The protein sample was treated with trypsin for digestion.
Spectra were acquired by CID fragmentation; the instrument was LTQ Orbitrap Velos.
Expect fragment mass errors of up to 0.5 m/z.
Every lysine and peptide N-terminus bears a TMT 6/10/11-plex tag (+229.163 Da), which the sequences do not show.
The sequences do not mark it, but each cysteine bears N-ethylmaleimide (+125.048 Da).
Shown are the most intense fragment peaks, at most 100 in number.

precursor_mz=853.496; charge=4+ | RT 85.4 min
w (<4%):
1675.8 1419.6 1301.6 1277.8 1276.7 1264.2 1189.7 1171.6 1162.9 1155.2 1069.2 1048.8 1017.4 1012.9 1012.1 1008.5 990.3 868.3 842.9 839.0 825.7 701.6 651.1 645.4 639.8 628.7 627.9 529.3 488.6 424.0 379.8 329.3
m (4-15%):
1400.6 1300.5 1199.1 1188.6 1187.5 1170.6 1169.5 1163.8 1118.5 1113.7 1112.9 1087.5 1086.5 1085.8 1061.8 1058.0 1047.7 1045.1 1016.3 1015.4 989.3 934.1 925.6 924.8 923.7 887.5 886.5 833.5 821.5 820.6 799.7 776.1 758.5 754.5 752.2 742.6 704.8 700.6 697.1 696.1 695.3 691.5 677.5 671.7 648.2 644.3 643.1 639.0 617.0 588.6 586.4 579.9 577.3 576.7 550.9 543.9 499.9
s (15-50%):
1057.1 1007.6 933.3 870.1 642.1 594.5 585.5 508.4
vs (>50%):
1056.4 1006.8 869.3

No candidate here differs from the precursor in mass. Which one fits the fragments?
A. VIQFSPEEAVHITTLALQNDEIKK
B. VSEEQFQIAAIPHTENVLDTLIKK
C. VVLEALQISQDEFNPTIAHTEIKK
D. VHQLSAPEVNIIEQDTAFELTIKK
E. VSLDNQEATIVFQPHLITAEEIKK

E, namely VSLDNQEATIVFQPHLITAEEIKK. Matches among the b and y ions: 8 for A, 9 for B, 7 for C, 8 for D and 33 for E.

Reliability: secure, 99%
Fragment assignments: 869.3 (y11^2 or b6-17), 1006.8 (y13^2), 1056.4 (y14^2), 933.3 (y12^2), 508.4 (b7^2), 594.5 (b9^2), 1015.4 (b7), 1169.5 (b9-18), 752.2 (y9^2), 639.0 (y7^2), 776.1 (y16^3), 1086.5 (b8), 820.6 (y10^2), 1170.6 (b9-18 M+1), 644.3 (b4), 695.3 (y8^2), 1016.3 (b7 M+1), 886.5 (b6 or b14^2), 1112.9 (y15^2), 1118.5 (b18^2), 1087.5 (b8 M+1), 1187.5 (b9), 1300.5 (b10), 758.5 (b5), 529.3 (b3), 1276.7 (y7), 645.4 (b4 M+1), 1301.6 (b10 M+1), 329.3 (b1), 1277.8 (y7 M+1)